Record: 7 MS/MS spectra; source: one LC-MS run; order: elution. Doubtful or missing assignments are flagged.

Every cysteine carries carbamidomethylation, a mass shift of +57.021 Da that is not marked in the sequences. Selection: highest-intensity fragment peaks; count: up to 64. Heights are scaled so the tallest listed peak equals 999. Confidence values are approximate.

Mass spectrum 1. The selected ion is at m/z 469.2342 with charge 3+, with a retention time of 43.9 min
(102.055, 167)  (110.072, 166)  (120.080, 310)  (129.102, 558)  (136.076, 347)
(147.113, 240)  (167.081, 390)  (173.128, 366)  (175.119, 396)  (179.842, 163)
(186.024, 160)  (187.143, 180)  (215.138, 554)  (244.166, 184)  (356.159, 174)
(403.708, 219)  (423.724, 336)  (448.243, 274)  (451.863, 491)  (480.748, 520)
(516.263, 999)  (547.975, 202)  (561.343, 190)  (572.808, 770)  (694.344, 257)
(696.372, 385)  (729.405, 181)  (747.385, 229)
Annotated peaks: nothing assigned
Proposed sequence: unknown

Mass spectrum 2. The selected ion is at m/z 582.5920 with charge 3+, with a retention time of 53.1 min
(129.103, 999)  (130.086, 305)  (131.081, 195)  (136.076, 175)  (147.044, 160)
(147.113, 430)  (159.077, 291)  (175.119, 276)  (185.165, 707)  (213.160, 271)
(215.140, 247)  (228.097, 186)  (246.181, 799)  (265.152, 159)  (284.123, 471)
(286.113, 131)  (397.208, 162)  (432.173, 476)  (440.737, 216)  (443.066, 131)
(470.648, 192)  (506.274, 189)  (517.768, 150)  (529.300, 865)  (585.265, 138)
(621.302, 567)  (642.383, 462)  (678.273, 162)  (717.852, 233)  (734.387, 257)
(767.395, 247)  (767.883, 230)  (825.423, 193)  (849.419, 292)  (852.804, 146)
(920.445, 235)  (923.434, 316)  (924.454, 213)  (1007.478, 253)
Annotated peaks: nothing assigned
Proposed sequence: none found
Several fragments fit a peptide of similar m/z: ASSADIDLM(ox)AR [z=2] - 159.077: b2 | 175.119: y1 | 432.173: b5 | 506.274: y4 | 621.302: y5 | 734.387: y6 | 849.419: y7 | 920.445: y8 | 1007.478: y9

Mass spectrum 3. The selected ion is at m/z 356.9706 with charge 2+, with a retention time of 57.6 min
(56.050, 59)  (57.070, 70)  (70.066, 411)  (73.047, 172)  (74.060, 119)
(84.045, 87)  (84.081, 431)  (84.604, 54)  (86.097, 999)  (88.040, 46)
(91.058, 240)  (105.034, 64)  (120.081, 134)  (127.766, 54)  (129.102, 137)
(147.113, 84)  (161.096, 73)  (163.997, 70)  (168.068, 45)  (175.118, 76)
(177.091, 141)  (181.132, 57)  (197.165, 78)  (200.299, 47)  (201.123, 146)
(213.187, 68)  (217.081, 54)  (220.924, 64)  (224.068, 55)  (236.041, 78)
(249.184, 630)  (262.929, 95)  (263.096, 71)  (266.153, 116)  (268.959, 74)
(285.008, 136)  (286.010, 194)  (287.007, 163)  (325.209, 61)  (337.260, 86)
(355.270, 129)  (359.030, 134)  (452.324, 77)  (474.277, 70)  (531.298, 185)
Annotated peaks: nothing assigned
Proposed sequence: not identified

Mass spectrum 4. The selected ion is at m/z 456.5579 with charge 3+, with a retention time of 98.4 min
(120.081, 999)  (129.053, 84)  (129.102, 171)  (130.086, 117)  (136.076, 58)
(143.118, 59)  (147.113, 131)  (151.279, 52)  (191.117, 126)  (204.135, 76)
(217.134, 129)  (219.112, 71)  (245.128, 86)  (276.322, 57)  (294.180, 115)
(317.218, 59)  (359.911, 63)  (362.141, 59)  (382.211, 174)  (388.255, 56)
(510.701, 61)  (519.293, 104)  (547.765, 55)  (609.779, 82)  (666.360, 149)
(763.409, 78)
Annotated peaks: nothing assigned
Proposed sequence: no reliable match

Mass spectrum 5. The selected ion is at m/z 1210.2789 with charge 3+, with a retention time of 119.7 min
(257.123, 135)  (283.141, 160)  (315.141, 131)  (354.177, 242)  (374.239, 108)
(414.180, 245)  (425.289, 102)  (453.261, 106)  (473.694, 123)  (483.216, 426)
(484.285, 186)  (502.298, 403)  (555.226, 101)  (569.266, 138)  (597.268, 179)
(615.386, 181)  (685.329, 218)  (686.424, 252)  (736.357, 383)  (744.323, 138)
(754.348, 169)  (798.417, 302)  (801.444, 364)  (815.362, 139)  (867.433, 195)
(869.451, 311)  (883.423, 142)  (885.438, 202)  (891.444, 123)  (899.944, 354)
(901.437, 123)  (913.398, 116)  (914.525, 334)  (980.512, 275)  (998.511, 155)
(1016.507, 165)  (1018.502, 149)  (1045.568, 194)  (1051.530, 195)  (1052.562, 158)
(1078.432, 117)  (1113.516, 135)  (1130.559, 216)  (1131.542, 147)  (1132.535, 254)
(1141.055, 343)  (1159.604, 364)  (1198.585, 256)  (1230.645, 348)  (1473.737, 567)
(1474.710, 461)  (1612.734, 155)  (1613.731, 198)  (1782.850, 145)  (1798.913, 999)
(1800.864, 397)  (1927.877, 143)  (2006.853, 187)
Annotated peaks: nothing assigned
Proposed sequence: no peptide assigned

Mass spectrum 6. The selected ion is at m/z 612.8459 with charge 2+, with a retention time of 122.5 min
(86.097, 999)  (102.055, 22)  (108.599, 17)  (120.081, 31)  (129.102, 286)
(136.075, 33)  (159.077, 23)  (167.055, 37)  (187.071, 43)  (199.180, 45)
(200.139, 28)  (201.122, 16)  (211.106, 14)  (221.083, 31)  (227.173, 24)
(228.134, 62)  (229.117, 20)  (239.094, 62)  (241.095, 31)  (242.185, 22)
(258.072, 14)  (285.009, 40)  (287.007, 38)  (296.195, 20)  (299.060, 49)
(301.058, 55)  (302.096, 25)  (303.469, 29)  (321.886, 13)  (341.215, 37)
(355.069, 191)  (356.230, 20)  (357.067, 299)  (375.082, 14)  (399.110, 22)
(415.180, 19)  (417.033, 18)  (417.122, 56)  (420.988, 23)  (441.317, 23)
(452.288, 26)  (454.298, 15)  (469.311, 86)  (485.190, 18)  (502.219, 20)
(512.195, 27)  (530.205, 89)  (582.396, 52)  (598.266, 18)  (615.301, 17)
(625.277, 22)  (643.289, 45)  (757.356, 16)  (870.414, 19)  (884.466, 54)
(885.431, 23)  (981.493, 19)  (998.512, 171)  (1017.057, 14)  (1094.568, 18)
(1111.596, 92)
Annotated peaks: nothing assigned
Proposed sequence: unidentified

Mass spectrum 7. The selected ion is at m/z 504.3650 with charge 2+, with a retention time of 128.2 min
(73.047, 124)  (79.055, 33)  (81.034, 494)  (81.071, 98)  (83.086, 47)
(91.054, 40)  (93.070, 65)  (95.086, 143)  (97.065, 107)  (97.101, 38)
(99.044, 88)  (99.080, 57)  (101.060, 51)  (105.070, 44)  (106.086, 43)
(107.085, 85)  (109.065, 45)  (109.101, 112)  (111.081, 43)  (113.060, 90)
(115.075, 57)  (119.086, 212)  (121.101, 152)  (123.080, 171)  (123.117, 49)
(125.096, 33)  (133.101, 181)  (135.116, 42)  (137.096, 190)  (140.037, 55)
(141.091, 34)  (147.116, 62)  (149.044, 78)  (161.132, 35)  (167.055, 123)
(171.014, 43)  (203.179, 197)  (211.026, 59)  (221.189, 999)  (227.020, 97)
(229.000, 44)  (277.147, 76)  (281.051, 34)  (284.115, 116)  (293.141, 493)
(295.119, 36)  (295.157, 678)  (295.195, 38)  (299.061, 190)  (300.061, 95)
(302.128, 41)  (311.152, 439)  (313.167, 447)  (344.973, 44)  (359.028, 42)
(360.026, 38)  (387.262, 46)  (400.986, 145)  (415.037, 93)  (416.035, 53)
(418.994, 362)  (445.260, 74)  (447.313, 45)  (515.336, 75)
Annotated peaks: nothing assigned
Proposed sequence: no reliable match

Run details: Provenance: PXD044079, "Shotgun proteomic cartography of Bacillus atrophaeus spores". This sample is of Bacillus atrophaeus ATCC 9372 origin. Sample conditions: strain: ATCC 9372; material: spores; extract: SDS-PAGE single band, trypsin digest. Protease for the digest: trypsin. Mass spectrometer used: Q Exactive HF.